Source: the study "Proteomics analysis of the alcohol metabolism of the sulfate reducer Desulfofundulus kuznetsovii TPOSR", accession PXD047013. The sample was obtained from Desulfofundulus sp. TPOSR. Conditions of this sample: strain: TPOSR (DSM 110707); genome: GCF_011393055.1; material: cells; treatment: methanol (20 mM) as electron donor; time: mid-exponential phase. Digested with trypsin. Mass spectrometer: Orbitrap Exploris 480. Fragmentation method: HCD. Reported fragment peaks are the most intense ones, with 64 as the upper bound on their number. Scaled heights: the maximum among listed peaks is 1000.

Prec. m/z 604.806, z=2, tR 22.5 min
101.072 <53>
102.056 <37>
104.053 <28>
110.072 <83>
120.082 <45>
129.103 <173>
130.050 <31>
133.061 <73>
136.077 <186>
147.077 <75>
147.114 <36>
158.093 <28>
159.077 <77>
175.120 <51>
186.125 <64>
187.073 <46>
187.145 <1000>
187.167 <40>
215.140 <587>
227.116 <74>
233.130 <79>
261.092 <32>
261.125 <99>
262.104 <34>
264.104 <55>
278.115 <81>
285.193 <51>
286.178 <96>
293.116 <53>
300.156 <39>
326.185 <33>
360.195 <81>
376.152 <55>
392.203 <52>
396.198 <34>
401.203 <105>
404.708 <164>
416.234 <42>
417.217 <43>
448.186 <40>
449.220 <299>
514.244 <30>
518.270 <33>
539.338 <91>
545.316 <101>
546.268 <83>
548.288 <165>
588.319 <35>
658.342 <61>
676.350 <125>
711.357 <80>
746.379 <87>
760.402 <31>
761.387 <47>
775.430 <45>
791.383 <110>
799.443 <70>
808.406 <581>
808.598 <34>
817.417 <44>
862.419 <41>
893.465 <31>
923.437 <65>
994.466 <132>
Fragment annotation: y1+ +N = 133.061 | y2+ +M = 264.104 | y3+ +K = 392.203 | y4+ +G = 449.220 | y5+ +V = 548.288 | y6+ +Y = 711.357 | y7+ +P = 808.406 | y7++ = 404.708 | y8+ +D = 923.437 | y9+ +A = 994.466 | b2+ +TL = 215.140 | b3+ +A = 286.178 | b4+ +D = 401.203 | b7+ +PYV = 760.402 | b8+ +G = 817.417 | y7-NH3+ = 791.383 | y7-NH3++ = 396.198 | a2+ = 187.145 | internal AD-CO = 159.077 | internal GK = 186.125 | internal AD = 187.073 | internal PY-CO = 233.130 | internal PY = 261.125 | internal VGK = 285.193 | internal LAD = 300.156 | internal PYV = 360.195 | internal DPY = 376.152 | internal VGKM = 416.234 | internal PYVG = 417.217 | internal PYVGKM = 676.350 | Imm-M = 104.053 | Imm-Y = 136.077
Top hit: TLADPYVGKMN (near certain)
Modified residues: none
Theoretical neutral mass: 1207.5907 Da
Explained intensity: 72%
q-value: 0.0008
Measured neutral mass: 1207.597 Da
Peptide ends: one end was not made by the enzyme
Residues whose order the peaks leave open: T1-L2